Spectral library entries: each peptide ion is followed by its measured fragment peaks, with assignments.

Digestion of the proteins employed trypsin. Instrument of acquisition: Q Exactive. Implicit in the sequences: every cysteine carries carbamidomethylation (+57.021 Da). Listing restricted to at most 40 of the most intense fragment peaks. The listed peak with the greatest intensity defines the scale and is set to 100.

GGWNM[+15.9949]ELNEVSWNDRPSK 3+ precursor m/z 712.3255
102.055 6 immonium E
111.998 4
120.082 2
130.066 11
132.081 9
147.113 4 y1
159.092 100 immonium W
170.060 3
181.061 4
187.087 8
201.123 3
215.140 4
228.134 3 internal-LN
244.092 3 internal-NE
262.086 9 internal-NM[+15.9949]
272.160 4
274.119 3 internal-SW
284.103 3
301.130 4 b3
331.197 3 y3
357.176 3 internal-ELN
391.129 4 internal-NM[+15.9949]E
444.218 2
487.299 14 y4
495.246 5 y8 2+
716.371 17 y6
861.396 7
902.442 9 y7
942.476 4
972.452 3 y8-NH3
989.479 37 y8
990.497 17
1088.530 10 y9
1089.543 10
1156.841 3
1217.572 3 y10
1253.562 4
1331.619 4 y11
1332.633 5 y11 isotope
1738.041 3
Chance of being right: 99%

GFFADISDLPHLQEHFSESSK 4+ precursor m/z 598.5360
101.070 2 immonium Q
110.071 9 immonium H
120.081 100 immonium F
129.102 15 y1-H2O
130.086 5 y1-NH3
136.076 10
147.112 5 y1
157.133 2
173.128 2 internal-IS-CO
177.102 21 a2
183.148 2
187.071 2 internal-AD
187.144 8
191.118 7 internal-FA-CO
201.123 22 internal-IS
203.102 4
205.096 10 b2
215.139 2
219.113 6 internal-FA
229.117 8 internal-DI
235.119 8 internal-PH
244.164 5
298.140 2
321.174 2 y3
334.139 2 internal-FAD
442.325 3
537.252 2 y5
558.264 2
619.392 3
664.809 4 y11 2+
678.330 2
684.315 2 y6
734.340 2
804.467 2
821.378 2 y7
871.407 2
1078.474 3 y9
1191.536 5 y10
1425.654 16 y12
1740.803 6 y15
Chance of being right: 99%